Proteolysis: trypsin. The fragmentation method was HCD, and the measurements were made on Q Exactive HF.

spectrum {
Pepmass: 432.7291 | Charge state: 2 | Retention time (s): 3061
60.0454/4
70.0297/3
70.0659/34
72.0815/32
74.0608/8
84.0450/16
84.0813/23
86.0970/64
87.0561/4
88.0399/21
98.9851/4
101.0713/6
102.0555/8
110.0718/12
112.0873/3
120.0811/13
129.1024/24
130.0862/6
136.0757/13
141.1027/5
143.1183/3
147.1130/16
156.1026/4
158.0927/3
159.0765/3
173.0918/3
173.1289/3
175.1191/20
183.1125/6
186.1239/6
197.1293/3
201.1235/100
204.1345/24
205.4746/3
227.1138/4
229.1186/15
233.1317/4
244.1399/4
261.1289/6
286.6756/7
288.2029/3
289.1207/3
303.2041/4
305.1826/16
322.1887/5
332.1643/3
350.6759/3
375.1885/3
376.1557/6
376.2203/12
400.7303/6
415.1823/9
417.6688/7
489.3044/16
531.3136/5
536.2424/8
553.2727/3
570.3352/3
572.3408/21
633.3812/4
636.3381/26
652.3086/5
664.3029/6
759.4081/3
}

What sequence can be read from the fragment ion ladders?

The precursor's neutral mass is 863.444 Da, given m/z 432.7291 and charge 2+.

Take water plus a proton (19.018) as the start and read the y series from the C-terminus:
y1 147.1130: +128.0952 = K
y2 204.1345: +57.0215 = G
y3 305.1826: +101.0481 = T
y4 376.2203: +71.0377 = A
y5 489.3044: +113.0841 = L/I
y6 636.3381: +147.0337 = M(+15.99)
Taking the last y ion from MH+ leaves 228.11 = a mass that would fit D + L/I, or E + V, or M + P

b series read N-terminus first; origin at a proton (1.007):
b2 229.1186: +228.1113 = a mass that would fit D + L/I, or E + V, or M + P
b3 376.1557: +147.0371 = M(+15.99)

Putting the steps together: [228.1113]M[+15.9949]LATGK. This is not a full sequence. L = Leu or Ile.

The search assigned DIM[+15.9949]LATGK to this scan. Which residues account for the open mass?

Gap 228.1113 -> DI (228.111)
The whole peptide comes to 863.442 Da, against 863.444 measured.

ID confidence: confident
Peak labels: {"147.1130": "y1", "204.1345": "y2", "305.1826": "y3", "376.2203": "y4", "489.3044": "y5", "636.3381": "y6", "229.1186": "b2", "376.1557": "b3", "129.1024": "y1-18", "130.0862": "y1-17", "186.1239": "y2-18", "572.3408": "y6-64", "88.0399": "a1", "201.1235": "a2", "400.7303": "precursor-64^2", "159.0765": "internal TG", "173.0918": "internal AT", "233.1317": "internal IM[+15.9949]-28", "261.1289": "internal IM[+15.9949]", "332.1643": "internal M[+15.9949]LA", "74.0608": "immonium T", "84.0813": "immonium K-17", "86.0970": "immonium L/I"}